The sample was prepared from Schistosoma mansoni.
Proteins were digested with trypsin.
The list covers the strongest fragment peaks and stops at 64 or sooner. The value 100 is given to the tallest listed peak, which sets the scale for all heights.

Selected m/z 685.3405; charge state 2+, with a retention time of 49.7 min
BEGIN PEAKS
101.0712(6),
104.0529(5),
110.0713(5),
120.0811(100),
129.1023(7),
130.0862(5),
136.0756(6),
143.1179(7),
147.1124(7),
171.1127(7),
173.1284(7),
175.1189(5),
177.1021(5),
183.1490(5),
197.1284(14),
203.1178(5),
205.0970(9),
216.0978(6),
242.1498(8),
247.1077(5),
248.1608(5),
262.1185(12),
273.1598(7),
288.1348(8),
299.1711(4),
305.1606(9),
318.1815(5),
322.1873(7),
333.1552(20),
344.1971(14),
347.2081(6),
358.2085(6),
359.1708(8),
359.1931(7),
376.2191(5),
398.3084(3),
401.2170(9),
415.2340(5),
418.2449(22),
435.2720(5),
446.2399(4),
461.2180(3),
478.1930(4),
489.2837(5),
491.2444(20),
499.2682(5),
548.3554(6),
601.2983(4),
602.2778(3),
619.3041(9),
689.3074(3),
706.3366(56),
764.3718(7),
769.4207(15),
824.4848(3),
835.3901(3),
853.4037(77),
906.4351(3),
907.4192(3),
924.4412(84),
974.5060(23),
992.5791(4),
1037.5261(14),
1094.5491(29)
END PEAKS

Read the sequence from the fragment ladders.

A precursor at m/z 685.3405 with charge 2+ means a neutral mass of 1368.666 Da.

The y-ion series, read from the C-terminus, with a start of 19.018 (water plus a proton):
y1 147.1124: +128.0946 = K
y2 248.1608: +101.0484 = T
y3 376.2191: +128.0583 = Q
y4 491.2444: +115.0253 = D
y5 619.3041: +128.0597 = Q
y6 706.3366: +87.0325 = S
y7 853.4037: +147.0671 = F
y8 924.4412: +71.0375 = A
y9 1037.5261: +113.0849 = L/I
y10 1094.5491: +57.0230 = G
From the last y ion to the whole peptide (MH+): 275.12 = maybe F + Q, or K + M(+15.99); order not shown

b series | from N-terminus | start H+ (1.007):
b 333.1552: +332.1479 = residues not identified by this step
b 446.2399: +113.0847 = L/I

These singly charged ions give only part of the sequence: <275.12>GLAFSQDQTK. Mass does not tell L from I, so L stands for either.

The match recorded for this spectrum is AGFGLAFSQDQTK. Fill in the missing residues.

The gap of 275.12 is AGF, calculated 275.127.
The whole peptide comes to 1368.667 Da, against 1368.666 measured.

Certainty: very strong
Fragment ions:
y1	147.1124
y2	248.1608
y3	376.2191
y4	491.2444
y5	619.3041
y6	706.3366
y7	853.4037
y8	924.4412
y9	1037.5261
y10	1094.5491
b4	333.1552
b5	446.2399
y1-H2O	129.1023
y1-NH3	130.0862
y3-H2O	358.2085
y3-NH3	359.1931
y5-H2O	601.2983
y5-NH3	602.2778
y6-NH3	689.3074
y7-H2O	835.3901
y8-H2O	906.4351
y8-NH3	907.4192
b6-H2O	499.2682
a2	101.0712
a4	305.1606
a5	418.2449
int GL-CO	143.1179
int GL	171.1127
int GF-CO	177.1021
int GF	205.0970
int SQ	216.0978
int GLA	242.1498
int GFG	262.1185
int FGL	318.1815
int FSQD	478.1930
F immonium	120.0811